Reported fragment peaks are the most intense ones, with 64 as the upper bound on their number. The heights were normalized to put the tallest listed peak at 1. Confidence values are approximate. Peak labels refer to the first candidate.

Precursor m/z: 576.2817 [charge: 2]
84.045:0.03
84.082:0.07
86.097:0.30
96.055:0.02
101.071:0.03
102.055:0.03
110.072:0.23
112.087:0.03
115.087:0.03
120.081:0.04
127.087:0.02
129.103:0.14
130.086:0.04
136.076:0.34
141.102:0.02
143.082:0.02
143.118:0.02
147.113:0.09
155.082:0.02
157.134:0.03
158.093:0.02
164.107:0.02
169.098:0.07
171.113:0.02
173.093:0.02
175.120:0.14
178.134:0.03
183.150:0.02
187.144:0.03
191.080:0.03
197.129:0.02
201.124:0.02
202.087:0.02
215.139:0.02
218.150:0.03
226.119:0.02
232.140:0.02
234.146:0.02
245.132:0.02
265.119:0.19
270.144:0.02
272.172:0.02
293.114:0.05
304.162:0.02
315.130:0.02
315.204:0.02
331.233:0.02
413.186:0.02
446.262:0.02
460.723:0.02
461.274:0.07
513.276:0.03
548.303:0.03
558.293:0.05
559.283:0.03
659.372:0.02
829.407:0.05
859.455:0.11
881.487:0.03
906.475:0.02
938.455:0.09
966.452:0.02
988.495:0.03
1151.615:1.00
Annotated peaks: y1 = 147.113; y2 = 218.150; y3 = 331.233; y4 = 446.262; y6 = 659.372; y8 = 859.455; y9 = 988.495; b2 = 293.114; y1-18 = 129.103; y1-17 = 130.086; y2-17 = 201.124; a2 = 265.119; int AEN = 315.130; E-18 immonium = 84.045; K-17 immonium = 84.082; L/I immonium = 86.097; E immonium = 102.055; Y immonium = 136.076
Best hit: YEAENVDLAK
Conf.: good
Modifications: none | Formula: C50H78N12O19 | Error: -1.5 ppm | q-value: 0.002 | From protein: Sulfurtransferase (SRIMR7_16605, A0ABY3Z0J4) | Protein positions: 220-229 | Organism: Streptomyces rimosus | Measured neutral mass: 1150.549 Da

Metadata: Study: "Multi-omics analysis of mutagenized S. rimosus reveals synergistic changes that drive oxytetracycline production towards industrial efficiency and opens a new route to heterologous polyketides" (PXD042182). The sample was obtained from Streptomyces rimosus subsp. rimosus. Conditions of this sample: material: cells. The proteins underwent trypsin digestion. Measured on Q Exactive HF. The software merged each recognised isotope cluster into one peak at charge 1.